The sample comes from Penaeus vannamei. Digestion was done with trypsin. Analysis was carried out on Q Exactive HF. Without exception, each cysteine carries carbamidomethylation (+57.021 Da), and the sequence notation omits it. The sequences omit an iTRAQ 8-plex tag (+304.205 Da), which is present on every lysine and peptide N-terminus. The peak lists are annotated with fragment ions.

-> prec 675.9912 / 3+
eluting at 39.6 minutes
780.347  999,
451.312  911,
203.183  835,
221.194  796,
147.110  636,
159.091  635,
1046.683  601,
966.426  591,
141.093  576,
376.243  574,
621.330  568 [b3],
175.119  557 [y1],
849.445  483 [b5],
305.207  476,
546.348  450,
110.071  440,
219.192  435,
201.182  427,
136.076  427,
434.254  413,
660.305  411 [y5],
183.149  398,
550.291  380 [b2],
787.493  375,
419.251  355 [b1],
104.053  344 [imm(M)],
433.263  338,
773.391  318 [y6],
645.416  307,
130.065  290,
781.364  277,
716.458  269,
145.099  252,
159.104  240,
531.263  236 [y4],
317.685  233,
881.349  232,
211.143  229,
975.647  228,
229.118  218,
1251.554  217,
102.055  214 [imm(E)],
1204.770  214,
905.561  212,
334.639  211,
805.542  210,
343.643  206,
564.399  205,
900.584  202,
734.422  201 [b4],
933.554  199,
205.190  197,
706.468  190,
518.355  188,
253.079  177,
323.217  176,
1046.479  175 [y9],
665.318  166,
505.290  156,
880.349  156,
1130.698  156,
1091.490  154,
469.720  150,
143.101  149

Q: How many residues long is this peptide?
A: 15 residues long.

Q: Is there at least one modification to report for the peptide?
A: Nope.

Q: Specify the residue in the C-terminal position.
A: Arginine (R).

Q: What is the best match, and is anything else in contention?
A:
1. NMAIDMGSEIENQNR - 99%

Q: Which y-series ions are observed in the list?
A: y1, y4, y5, y6 and y9.

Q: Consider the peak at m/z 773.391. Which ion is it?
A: Ion: y6. m/z: 773.391. Corresponds to the last 6 residues (IENQNR), charge 1+.